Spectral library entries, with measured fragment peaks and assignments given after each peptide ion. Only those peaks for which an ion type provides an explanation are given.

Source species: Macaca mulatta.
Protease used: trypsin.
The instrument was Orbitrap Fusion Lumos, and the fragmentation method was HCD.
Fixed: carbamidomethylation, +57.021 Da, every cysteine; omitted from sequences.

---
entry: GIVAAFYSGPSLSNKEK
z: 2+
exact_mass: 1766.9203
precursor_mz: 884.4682
masses: [143.118, 171.113, 191.118, 219.113, 242.151, 258.145, 270.182, 290.151, 313.225, 341.219, 384.262, 389.218, 412.257, 443.265, 518.295, 531.330, 559.323, 605.325, 678.847, 714.364, 718.407, 722.390, 749.885, 799.417, 875.955, 902.496, 959.518, 1028.536, 1046.548, 1192.594, 1209.613, 1339.655, 1356.680, 1427.719, 1498.754]
heights: [24, 28, 5, 4, 15, 5, 59, 5, 11, 30, 25, 5, 26, 7, 8, 9, 15, 31, 8, 12, 7, 8, 12, 12, 6, 33, 71, 5, 100, 12, 89, 9, 89, 40, 35]
annotation: ["a2", "b2", "internal AF-CO", "internal AF", "internal VAA", "y2-H2O", "b3", "internal AAF", "a4", "b4", "a5", "internal VAAF", "b5", "internal LSNK", "y4", "a6", "b6", "y5", "y12++", "y13++", "y6", "b7", "y14++", "y15++", "precursor-NH3++", "y8", "y9", "y10-H2O", "y10", "y11-NH3", "y11", "y12-NH3", "y12", "y13", "y14"]
Assignment confidence: 0.99